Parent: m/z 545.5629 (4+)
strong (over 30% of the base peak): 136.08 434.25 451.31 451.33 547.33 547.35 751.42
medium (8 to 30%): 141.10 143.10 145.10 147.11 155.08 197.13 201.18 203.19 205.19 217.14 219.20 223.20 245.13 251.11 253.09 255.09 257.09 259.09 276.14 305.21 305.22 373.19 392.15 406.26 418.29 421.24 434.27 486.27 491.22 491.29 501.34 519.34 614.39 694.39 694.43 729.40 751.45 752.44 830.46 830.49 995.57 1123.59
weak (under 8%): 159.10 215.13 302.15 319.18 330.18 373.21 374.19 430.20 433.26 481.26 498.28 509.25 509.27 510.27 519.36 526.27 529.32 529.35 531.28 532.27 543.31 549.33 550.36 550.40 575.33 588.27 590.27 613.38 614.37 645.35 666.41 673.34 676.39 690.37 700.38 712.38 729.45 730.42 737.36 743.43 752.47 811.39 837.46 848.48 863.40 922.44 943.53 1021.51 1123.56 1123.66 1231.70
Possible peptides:
#1 [iTRAQ8plex]-EIFGPFQIITDYK[iTRAQ8plex]: almost certain
Modified residues: an iTRAQ 8-plex tag on the N-terminus and an iTRAQ 8-plex tag on K13
Theoretical neutral mass: 2178.2186 Da
Mass error: +1.8 ppm
Explained intensity: 35%
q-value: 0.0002
Precursor neutral mass: 2178.222 Da
Assignments:
immonium Y 136.08
internal FGP 302.15
whole tag 305.21
a1 406.26
internal GPFQ 430.20
b1 434.25
y1 451.33
a2 519.34
b2 547.33
y2 614.39
a3 666.41
b3-18 676.39
y3-17 712.38
y3 729.40
y10^2 743.43
b4 751.42
y4 830.46
b5 848.48
y5 943.53
b7 1123.59

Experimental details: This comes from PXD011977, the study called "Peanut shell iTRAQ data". The sample material stems from Arachis hypogaea. Sample details: run type: fraction series; material: shell; extract: high-pH reversed-phase peptide fraction; itraq channels: mixed treatment conditions. Proteolytic enzyme: trypsin. Tandem mass spectra were obtained on TripleTOF 5600.